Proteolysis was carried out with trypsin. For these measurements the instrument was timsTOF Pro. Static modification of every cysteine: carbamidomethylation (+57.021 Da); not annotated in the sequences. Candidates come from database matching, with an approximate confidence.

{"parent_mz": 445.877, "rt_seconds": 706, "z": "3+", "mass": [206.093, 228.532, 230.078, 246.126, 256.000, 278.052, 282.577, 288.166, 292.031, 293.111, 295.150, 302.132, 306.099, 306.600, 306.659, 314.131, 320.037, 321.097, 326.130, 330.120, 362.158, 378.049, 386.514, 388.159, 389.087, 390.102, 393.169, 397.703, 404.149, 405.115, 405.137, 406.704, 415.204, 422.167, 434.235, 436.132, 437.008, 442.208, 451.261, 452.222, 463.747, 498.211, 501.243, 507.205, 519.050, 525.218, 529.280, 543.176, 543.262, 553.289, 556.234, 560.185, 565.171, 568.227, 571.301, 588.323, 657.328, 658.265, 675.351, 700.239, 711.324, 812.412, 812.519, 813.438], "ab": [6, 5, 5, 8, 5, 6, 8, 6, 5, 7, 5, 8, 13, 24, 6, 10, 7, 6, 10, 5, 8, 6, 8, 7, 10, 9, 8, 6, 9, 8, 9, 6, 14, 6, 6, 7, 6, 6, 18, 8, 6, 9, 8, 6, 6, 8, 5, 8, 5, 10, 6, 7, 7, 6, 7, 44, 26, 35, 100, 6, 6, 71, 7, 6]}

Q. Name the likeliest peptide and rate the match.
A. YSCIHSHYLR [99%]

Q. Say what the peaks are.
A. 388.159 = internal SHY, 397.703 = y6-H2O++, 406.704 = y6++, 434.235 = y3-NH3, 451.261 = y3, 498.211 = internal SCIH, 501.243 = internal SHYL, 525.218 = internal HSHY, 543.262 = y8++, 571.301 = y4-NH3, 588.323 = y4, 657.328 = y5-H2O, 675.351 = y5, 812.412 = y6

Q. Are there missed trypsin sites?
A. Missed sites: 0.

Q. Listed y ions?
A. y3, y4, y5, y6 and y8.

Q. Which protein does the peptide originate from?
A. Complement component C7 (c7b, A0A8D0AH51, Sander lucioperca), residues 587 to 596.